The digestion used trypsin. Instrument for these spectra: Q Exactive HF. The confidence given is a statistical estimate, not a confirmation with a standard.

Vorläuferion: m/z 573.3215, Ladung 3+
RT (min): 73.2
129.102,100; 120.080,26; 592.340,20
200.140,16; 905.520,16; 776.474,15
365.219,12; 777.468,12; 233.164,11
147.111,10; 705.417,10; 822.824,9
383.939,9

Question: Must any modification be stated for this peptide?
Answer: Modifications to report: none.

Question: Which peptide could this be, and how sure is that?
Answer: AKQDEKLEAILNFAK, 0.99

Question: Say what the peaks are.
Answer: 120.080 is imm(F), 129.102 is y1-H2O, 147.111 is y1, 200.140 is b2, 365.219 is y3, 592.340 is y5, 705.417 is y6, 776.474 is y7, 905.520 is y8